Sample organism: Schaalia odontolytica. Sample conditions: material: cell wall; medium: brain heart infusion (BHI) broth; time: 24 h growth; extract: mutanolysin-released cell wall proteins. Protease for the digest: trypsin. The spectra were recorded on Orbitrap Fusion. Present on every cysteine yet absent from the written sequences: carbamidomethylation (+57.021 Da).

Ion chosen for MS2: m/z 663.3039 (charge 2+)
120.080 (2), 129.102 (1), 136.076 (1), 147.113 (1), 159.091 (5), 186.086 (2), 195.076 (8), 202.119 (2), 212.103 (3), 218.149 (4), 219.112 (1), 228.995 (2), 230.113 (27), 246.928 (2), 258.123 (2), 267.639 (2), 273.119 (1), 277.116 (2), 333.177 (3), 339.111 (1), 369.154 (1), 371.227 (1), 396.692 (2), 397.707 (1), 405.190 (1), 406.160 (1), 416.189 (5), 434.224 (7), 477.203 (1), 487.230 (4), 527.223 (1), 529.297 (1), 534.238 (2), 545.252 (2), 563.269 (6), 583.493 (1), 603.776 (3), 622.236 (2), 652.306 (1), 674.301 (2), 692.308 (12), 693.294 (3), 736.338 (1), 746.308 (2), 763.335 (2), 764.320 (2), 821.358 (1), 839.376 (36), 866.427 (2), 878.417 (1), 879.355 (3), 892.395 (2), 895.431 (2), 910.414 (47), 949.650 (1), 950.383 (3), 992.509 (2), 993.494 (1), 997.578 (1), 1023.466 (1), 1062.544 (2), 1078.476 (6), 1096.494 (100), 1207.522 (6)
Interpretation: TQWAFEETDAK (very strong, 99%)
Chemical formula: C59H84N14O21
Taxon: Schaalia odontolytica
Precursor neutral mass: 1324.593 Da
Order not shown by the fragments: T1-Q2
Ions assigned:
147.113,y1
218.149,y2
333.177,y3
434.224,y4
563.269,y5
692.308,y6
839.376,y7
910.414,y8
1096.494,y9
230.113,b2
416.189,b3
487.230,b4
763.335,b6
129.102,y1-18
545.252,y5-18
674.301,y6-18
1078.476,y9-18
1207.522,y10-17
603.776,y10-18(2+)
212.103,b2-18
746.308,b6-17
202.119,a2
219.112,internal AF
258.123,internal WA
277.116,internal FE
405.190,internal WAF
406.160,internal FEE
534.238,internal WAFE
120.080,F immonium
159.091,W immonium